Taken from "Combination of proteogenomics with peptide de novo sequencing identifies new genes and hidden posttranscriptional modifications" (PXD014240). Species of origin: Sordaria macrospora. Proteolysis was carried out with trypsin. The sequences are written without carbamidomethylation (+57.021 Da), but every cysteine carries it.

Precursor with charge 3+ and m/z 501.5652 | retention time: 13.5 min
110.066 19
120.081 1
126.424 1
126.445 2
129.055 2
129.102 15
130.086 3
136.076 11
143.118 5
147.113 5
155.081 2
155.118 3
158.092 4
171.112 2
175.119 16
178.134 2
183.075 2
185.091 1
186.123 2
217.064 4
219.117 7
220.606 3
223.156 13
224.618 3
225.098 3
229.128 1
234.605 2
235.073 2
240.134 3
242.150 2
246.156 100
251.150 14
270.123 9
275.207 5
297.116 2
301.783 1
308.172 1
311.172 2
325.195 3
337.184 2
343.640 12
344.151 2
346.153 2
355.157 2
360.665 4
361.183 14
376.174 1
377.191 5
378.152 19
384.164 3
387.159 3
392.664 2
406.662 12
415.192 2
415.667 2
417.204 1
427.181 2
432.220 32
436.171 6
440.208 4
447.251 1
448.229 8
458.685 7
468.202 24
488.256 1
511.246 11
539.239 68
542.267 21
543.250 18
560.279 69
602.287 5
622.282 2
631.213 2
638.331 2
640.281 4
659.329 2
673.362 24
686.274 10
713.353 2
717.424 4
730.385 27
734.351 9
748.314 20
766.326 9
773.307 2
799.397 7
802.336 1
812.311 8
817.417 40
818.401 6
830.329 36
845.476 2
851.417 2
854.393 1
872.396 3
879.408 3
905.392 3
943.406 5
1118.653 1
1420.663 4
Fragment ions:
  175.119 y_1+
  246.156 y_2+
  361.183 y_3+
  432.220 y_4+
  560.279 y_5+
  673.362 y_6+
  337.184 y_6++
  730.385 y_7+
  817.417 y_8+
  251.150 b_2+
  308.172 b_3+
  468.202 b_4+
  234.605 b_4++
  539.239 b_5+
  270.123 b_5++
  686.274 b_6+
  343.640 b_6++
  773.307 b_7+
  387.159 b_7++
  830.329 b_8+
  415.667 b_8++
  943.406 b_9+
  158.092 y_1-NH3+
  229.128 y_2-NH3+
  415.192 y_4-NH3+
  542.267 y_5-H2O+
  543.250 y_5-NH3+
  713.353 y_7-NH3+
  378.152 b_7-H2O++
  766.326 b_8-CH4SO+
  812.311 b_8-H2O+
  406.662 b_8-H2O++
  879.408 b_9-CH4SO+
  223.156 a_2+
  440.208 a_4+
  511.246 a_5+
  802.336 a_8+
  143.118 int. IG-CO
  171.112 int. IG
  217.064 int. M[Oxidation]S-H2O
  235.073 int. M[Oxidation]S
  242.150 int. LQ
What it could be:
1. HIGCAM[Oxidation]SGLQADAR (99%)
PTMs: oxidation on M6 | Theoretical neutral mass: 1501.6766 Da | Error: -1.9 ppm | Matched intensity: 74% | Cleavages seen: 12 of 13 | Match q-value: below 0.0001 | Species: Sordaria macrospora | Stretches of unproven order: H1-I2